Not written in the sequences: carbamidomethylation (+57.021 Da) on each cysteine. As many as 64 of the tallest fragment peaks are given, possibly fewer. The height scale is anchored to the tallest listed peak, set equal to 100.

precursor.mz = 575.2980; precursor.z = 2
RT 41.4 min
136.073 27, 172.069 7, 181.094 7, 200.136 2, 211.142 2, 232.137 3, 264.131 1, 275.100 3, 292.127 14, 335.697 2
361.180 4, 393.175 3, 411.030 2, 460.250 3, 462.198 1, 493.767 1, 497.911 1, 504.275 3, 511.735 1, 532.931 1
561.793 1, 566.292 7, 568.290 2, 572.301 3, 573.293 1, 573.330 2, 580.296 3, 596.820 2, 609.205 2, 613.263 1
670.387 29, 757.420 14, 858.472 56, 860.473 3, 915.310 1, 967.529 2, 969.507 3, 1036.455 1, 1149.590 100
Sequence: YQTSPLVEGR
Probability correct: 0.99
Chemical formula: C50H80N14O17
Monoisotopic mass: 1148.5826 Da
Explained intensity: 85%
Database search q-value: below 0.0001
Order taken from the database: G9-R10
Marked peaks:
| m/z | ion |
|---|---|
| 232.137 | y2 +GR |
| 361.180 | y3 +E |
| 460.250 | y4 +V |
| 573.330 | y5 +L |
| 670.387 | y6 +P |
| 335.697 | y6++ |
| 757.420 | y7 +S |
| 858.472 | y8 +T |
| 493.767 | y9++ +Q |
| 292.127 | b2 +YQ |
| 393.175 | b3 +T |
| 969.507 | y9-NH3 |
| 275.100 | b2-NH3 |
| 462.198 | b4-H2O |
| 264.131 | a2 |
| 566.292 | prec-H2O++ |
| 1149.590 | prec |
| 211.142 | PL internal |
| 136.073 | immonium Y |

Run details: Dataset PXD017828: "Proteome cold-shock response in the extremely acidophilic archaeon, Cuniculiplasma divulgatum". Source organism: Cuniculiplasma divulgatum. Cells bead-beaten in ammonium bicarbonate with protease inhibitors; RapiGest denaturation, DTT/iodoacetamide, overnight trypsin digestion; glycophosphorylase B standard spiked; nanoACQUITY UPLC with SYNAPT G2-Si label-free quantification. Sample details: strain: S5 (JCM 30642T); material: cells; medium: modified DSMZ medium 88. Enzymatic digestion was performed using trypsin.